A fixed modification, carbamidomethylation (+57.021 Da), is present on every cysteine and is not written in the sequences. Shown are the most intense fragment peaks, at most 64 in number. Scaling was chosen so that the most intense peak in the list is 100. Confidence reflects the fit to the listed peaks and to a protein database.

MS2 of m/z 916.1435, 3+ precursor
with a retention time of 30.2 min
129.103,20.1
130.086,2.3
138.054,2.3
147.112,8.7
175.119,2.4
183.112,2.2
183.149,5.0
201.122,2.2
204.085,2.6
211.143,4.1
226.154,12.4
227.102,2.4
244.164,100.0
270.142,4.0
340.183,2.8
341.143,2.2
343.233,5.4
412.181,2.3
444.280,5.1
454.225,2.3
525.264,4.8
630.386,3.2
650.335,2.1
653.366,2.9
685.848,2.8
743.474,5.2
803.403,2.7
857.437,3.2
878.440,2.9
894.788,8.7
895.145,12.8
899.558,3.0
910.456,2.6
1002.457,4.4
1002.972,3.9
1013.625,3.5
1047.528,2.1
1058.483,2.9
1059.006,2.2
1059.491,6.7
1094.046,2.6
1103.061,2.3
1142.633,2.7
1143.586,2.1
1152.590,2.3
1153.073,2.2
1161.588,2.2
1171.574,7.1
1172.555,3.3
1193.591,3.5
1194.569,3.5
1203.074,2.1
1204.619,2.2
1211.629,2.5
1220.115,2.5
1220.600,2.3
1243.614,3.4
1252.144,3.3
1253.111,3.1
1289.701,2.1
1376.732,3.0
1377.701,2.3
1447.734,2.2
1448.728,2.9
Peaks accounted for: [(129.103, "y1-H2O"), (130.086, "y1-NH3"), (147.112, "y1"), (183.112, "internal LS-H2O"), (183.149, "a2"), (201.122, "internal LS"), (211.143, "b2"), (226.154, "y2-H2O"), (227.102, "internal PE"), (244.164, "y2"), (340.183, "b3"), (341.143, "internal PEN"), (343.233, "y3"), (412.181, "internal PENA"), (444.280, "y4"), (454.225, "b4"), (525.264, "b5"), (630.386, "y6"), (650.335, "b11++"), (653.366, "b6"), (685.848, "b12++"), (743.474, "y7"), (878.440, "y24+++"), (899.558, "y9"), (910.456, "parent-NH3+++"), (1002.457, "b18++"), (1047.528, "y19++"), (1058.483, "b9"), (1059.006, "b19++"), (1103.061, "y20-NH3++"), (1142.633, "y11"), (1171.574, "b10"), (1193.591, "b22-H2O++"), (1243.614, "b23-NH3++"), (1252.144, "b23++"), (1289.701, "y12"), (1376.732, "y13"), (1447.734, "y14"), (1448.728, "y14 M+1")]
Top candidate: LPENAKM(+15.99)EEIKASM(+15.99)ENGVLSVTVPK, 0.99
Modified residues: oxidation on M7 and oxidation on M14
Formula: C117H200N30O41S2
Precursor error: +5.7 ppm
Explained intensity: 74%
Backbone bonds with an ion: 19 of 24
Order taken from the database: M7-E9, E15-N16, G17-V18, S20-V21

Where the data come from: Derived from Arabidopsis thaliana. Sample conditions: strain: Col-0; material: seedling nuclei; time: 15-day-old seedlings; medium: MS medium with 1% sucrose; extract: nuclear protein extract. enzyme=trypsin. The instrument was Q Exactive Plus.